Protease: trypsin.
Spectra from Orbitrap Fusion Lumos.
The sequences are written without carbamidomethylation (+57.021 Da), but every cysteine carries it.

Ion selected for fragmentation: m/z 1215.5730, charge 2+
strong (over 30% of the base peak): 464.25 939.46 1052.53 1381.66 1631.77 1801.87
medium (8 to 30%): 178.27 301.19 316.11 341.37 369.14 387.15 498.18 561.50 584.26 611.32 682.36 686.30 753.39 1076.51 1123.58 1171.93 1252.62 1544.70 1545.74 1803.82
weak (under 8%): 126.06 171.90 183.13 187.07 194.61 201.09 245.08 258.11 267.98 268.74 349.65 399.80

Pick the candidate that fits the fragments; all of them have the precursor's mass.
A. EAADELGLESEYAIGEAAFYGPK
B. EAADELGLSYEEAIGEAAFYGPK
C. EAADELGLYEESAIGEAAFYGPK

Answer: B
Totals of matched b and y ions: 13 for A, 16 for B and 13 for C.

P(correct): 99%
Explained peaks:
mz,ion
301.19,y3 +GPK
464.25,y4 +Y
611.32,y5 +F
682.36,y6 +A
753.39,y7 +A
939.46,y9 +GE
1052.53,y10 +I
1123.58,y11 +A
1252.62,y12 +E
1381.66,y13 +E
1544.70,y14 +Y
1631.77,y15 +S
1801.87,y17 +GL
201.09,b2 +EA
387.15,b4 +AD
686.30,b7 +ELG
369.14,b4-18
498.18,b5-18
187.07,AD internal
245.08,DE internal
258.11,AAD internal
316.11,ADE internal